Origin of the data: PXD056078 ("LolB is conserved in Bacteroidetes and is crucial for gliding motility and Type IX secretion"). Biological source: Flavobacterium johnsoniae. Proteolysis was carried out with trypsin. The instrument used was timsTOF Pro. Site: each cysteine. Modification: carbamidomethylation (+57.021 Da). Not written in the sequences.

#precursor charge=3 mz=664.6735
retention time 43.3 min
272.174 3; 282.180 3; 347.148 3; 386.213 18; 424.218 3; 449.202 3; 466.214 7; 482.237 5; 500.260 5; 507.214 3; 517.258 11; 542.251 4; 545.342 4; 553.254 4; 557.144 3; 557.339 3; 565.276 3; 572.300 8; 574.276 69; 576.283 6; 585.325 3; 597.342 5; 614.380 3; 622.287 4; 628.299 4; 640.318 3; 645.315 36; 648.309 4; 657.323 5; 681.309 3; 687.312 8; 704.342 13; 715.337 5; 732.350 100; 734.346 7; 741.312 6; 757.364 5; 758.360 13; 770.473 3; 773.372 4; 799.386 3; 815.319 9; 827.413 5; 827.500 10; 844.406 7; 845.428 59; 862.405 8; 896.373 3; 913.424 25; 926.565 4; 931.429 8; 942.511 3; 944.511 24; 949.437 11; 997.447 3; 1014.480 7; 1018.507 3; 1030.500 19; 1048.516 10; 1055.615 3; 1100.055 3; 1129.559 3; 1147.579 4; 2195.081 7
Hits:
#1 GFANSNLASSVVLSAGMNPR, 99%
Calculated monoisotopic mass: 1990.9895 Da; Error: +4.6 ppm; Protein: Uncharacterized protein (SAMN05444388_11124, A0A1M5T826); Location: 178-197; Residues whose order the peaks leave open: G1-L7, A8-S9, P19-R20
Fragment assignments: 272.174 (y2); 386.213 (y3); 517.258 (y4); 574.276 (y5); 645.315 (y6); 732.350 (y7); 845.428 (y8); 944.511 (y9); 704.342 (b7); 862.405 (b9); 949.437 (b10); 1048.516 (b11); 1147.579 (b12); 628.299 (y6-NH3); 827.413 (y8-H2O); 687.312 (b7-NH3); 757.364 (b8-H2O); 758.360 (b8-NH3); 844.406 (b9-H2O); 931.429 (b10-H2O); 1030.500 (b11-H2O); 1129.559 (b12-H2O)